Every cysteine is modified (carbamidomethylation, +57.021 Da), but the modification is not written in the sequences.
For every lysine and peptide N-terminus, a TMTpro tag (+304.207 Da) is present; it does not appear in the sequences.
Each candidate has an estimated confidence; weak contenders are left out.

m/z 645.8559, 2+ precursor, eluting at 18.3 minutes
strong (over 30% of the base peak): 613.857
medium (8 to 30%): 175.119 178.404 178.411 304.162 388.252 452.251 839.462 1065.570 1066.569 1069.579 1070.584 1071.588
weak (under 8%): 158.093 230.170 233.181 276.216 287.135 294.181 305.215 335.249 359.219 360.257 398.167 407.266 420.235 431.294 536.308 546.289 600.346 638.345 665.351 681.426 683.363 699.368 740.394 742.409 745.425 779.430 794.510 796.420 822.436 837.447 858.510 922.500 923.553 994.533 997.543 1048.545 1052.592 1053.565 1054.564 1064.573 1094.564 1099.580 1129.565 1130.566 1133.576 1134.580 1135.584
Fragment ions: y1 at 175.119, y2 at 304.162, y4 at 546.289, y6 at 742.409, y7 at 839.462, y7^2+ at 420.235, b1 at 452.251, b4 at 745.425, b5 at 858.510, y1-17 at 158.093, y2-17 at 287.135, y7-17 at 822.436, b4-64 at 681.426, b5-64 at 794.510, b6-64 at 923.553, b7-64 at 1052.592, precursor-64^2+ at 613.857, intact tag at 305.215
Best hit: M(ox)PPVLEER (prob. 99%)
Modifications: oxidation on M1
Elemental formula: C50[13C]7H96N12[15N]2O17S
Monoisotopic mass: 1289.6974 Da
Precursor mass error: -0.1 ppm
Share of listed intensity explained: 48%
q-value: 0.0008
Protein's organism: Homo sapiens
Measured neutral mass: 1289.697 Da

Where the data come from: The biological material was derived from Homo sapiens. The peptides result from digestion with trypsin. Acquisition: HCD on Orbitrap Fusion Lumos.